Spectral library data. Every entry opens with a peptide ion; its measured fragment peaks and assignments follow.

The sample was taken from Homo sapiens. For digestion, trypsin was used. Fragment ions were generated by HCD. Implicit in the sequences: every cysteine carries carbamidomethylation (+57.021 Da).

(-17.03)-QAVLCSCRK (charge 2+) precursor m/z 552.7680
<peaks>
  84.081(32) "imm. K-17"
  86.097(100) "imm. L/I"
  110.072(22)
  129.103(35) "y(1)-18"
  130.086(23) "y(1)-17"
  133.044(4) "imm. C(cam)"
  136.076(4)
  147.113(35) "y(1)"
  185.165(4)
  201.125(5)
  218.150(32)
  241.066(9)
  254.152(10) "a(3)"
  282.145(15) "b(3)"
  355.658(22) "y(5)(2+)"
  367.238(10)
  378.124(16)
  395.230(16) "b(4)"
  412.200(48) "y(6)(2+)"
  422.184(7)
  432.704(19)
  433.211(11)
  461.736(10) "y(7)(2+)"
  463.248(8) "y(3)"
  538.159(10)
  550.277(51) "y(4)"
  567.317(4)
  582.221(10)
  598.289(8)
  625.191(11)
  693.287(9) "y(5)-17"
  710.308(95) "y(5)"
  727.345(15)
  760.256(5)
  770.236(19)
  788.247(19)
  797.051(4)
  823.391(35) "y(6)"
  887.320(16)
  976.435(4)
</peaks>
Confidence in the match: confident, 99%

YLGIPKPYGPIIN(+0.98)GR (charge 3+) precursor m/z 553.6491
<peaks>
  119.050(6)
  129.103(56)
  136.076(100) "imm. Y"
  143.119(6)
  158.093(2) "y(1)-17"
  175.120(3) "y(1)"
  183.150(4)
  204.139(4)
  215.115(3) "y(2)-17"
  226.156(54) "internal PK"
  232.141(57) "y(2)"
  233.127(12) "internal PY-28"
  249.161(94) "a(2)"
  261.125(6) "internal PY"
  277.156(27) "b(2)"
  318.146(5) "internal PYG"
  334.177(24) "b(3)"
  347.169(13) "y(3)"
  417.215(3)
  419.267(6)
  460.254(11) "y(4)"
  494.269(13) "y(9)(2+)"
  528.286(3) "internal PYGPI"
  543.295(5) "internal PKPYG"
  558.318(4) "y(10)(2+)"
  573.338(3) "y(5)"
  606.843(7) "y(11)(2+)"
  641.368(3) "internal PYGPII"
  670.392(11) "y(6)"
  726.428(3)
  727.414(26) "y(7)"
  753.438(2)
  756.394(4)
  890.477(11) "y(8)"
  969.518(4)
  981.546(3)
  986.545(8)
  987.530(98) "y(9)"
  1115.626(2) "y(10)"
  1212.679(4) "y(11)"
</peaks>
Confidence in the match: confident, 99%

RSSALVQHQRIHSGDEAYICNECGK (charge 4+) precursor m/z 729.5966
<peaks>
  204.134(6) "y(2)"
  249.160(7)
  364.165(17) "y(3)"
  404.124(6) "internal CNE"
  440.688(5) "y(7)(2+)"
  462.601(7)
  471.932(7) "b(12)(3+)"
  493.209(8) "y(4)"
  515.294(13) "b(5)"
  552.620(6)
  558.292(45) "b(15)(3+)"
  582.323(7) "b(10)(2+)"
  591.976(9)
  592.311(13)
  601.308(49) "b(16)(3+)"
  607.251(25) "y(5)"
  614.363(10) "b(6)"
  615.655(6)
  619.315(8)
  624.986(68) "b(17)(3+)"
  670.010(14)
  679.341(19) "b(18)(3+)"
  707.396(19) "b(12)(2+)"
  717.368(6)
  725.341(6) "precursor-17(4+)"
  742.419(11) "b(7)"
  750.255(11) "y(6)-17"
  767.281(100) "y(6)"
  836.935(20) "b(15)(2+)"
  880.364(65) "y(7)"
  901.459(20) "b(16)(2+)"
  922.978(9)
  936.975(33) "b(17)(2+)"
  1004.512(12)
  1005.010(16)
  1018.509(24) "b(18)(2+)"
  1043.429(39) "y(8)"
  1061.558(7)
  1075.049(7) "b(19)(2+)"
  1114.465(14) "y(9)"
</peaks>
Confidence in the match: confident, 99%

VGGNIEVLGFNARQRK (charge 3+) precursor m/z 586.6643
<peaks>
  129.102(8) "a(2)"
  157.097(15) "b(2)"
  214.118(5) "b(3)"
  217.137(5)
  229.093(10) "internal GGN"
  283.140(7)
  311.135(5) "b(4)-17"
  314.183(6)
  328.162(11) "b(4)"
  342.175(5) "internal GGNI"
  396.223(13)
  413.249(6) "a(5)"
  424.218(5) "b(5)-17"
  441.245(5) "b(5)"
  481.272(7)
  488.776(18) "y(8)(2+)"
  530.805(12)
  545.317(24) "y(9)(2+)"
  594.851(44) "y(10)(2+)"
  595.336(38)
  595.831(21)
  650.369(8) "y(11)-18(2+)"
  650.862(10) "y(11)-17(2+)"
  651.869(11)
  659.373(93) "y(11)(2+)"
  664.365(8) "b(13)(2+)"
  715.914(28) "y(12)(2+)"
  727.308(8)
  737.398(9)
  765.910(29)
  772.936(10) "y(13)(2+)"
  792.938(5) "y(14)-17(2+)"
  793.433(7) "y(14)-17(2+) 13C"
  801.448(34) "y(14)(2+)"
  821.445(21) "b(9)-18"
  829.958(100) "y(15)(2+)"
  905.401(6)
  926.442(7)
  959.521(6) "y(8)-17"
  1072.607(4) "y(9)-17"
</peaks>
Confidence in the match: confident, 99%